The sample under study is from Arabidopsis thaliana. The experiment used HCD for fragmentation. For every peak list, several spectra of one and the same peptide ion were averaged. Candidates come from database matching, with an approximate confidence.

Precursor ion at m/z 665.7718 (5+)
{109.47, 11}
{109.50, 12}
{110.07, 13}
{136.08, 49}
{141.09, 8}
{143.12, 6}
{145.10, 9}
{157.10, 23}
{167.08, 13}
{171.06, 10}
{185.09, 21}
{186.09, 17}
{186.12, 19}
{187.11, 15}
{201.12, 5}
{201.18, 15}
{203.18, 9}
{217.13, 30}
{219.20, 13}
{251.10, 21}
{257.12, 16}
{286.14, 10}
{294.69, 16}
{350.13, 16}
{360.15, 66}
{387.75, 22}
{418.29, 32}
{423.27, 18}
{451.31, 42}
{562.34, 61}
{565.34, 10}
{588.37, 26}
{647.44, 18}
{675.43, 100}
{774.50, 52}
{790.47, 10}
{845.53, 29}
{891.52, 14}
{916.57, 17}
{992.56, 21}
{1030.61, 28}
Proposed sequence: [iTRAQ8plex]-ISGLVAANVIPSPFDYADVVTTTTHK[iTRAQ8plex] [fairly confident]
Mods: an iTRAQ 8-plex tag on the N-terminus and an iTRAQ 8-plex tag on K26; Molecular formula: C137[13C]14H242N36[15N]2O45; Calculated monoisotopic mass: 3323.8227 Da; Backbone bonds with an ion: 12 of 25; Protein: Serine hydroxymethyltransferase 1, mitochondrial (SHM1, Q9SZJ5); Location: 261-286; Organism: Arabidopsis thaliana
Labelled peaks:
b4	675.43
int. PFD	360.15
b3	562.34
b5	774.50
Y immonium	136.08
y1	451.31
b1	418.29
b6	845.53
b8	1030.61
y2	588.37
int. PS-CO	157.10
int. PS	185.09
y6	992.56
a4	647.44
b7	916.57
int. AN	186.09
y2 2+	294.69
int. DYA	350.13
int. AAN	257.12
y5	891.52
int. PS-H2O	167.08
H immonium	110.07
y4	790.47
int. ADV	286.14
int. VT	201.12